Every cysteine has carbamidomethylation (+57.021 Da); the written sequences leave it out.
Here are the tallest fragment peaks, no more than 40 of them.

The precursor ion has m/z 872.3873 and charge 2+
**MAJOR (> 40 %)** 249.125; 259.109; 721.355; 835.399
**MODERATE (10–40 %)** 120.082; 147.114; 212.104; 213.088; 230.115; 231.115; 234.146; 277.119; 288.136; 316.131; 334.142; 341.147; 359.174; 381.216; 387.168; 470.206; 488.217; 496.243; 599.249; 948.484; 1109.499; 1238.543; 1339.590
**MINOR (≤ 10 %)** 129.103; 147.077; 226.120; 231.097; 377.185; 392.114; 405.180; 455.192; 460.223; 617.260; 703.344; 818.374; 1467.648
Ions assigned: 147.11 is y1 +K; 234.15 is y2 +S; 381.22 is y3 +F; 496.24 is y4 +D; 721.36 is y6 +PQ; 1109.50 is y9 +CIN[Deamidated]; 1238.54 is y10 +E; 1339.59 is y11 +T; 1467.65 is y13 +GA; 277.12 is b2 +EF; 334.14 is b3 +G; 405.18 is b4 +A; 129.10 is y1-H2O; 703.34 is y6-H2O; 818.37 is y7-H2O; 259.11 is b2-H2O; 316.13 is b3-H2O; 387.17 is b4-H2O; 488.22 is b5-H2O; 617.26 is b6-H2O; 249.13 is a2; 377.19 is a4; 212.10 is internal GAT-H2O; 213.09 is internal N[Deamidated]P; 226.12 is internal PQ; 230.12 is internal GAT; 231.10 is internal TE; 341.15 is internal N[Deamidated]PQ; 120.08 is immonium F
Match: EFGATECIN[Deamidated]PQDFSK, very strong, 99%
Explained intensity: 75%

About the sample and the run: The analysed material came from Homo sapiens. Sample conditions: method: Q Exactive, LC-MS/MS. Peptides were generated by digestion with trypsin. Fragmentation technique: HCD.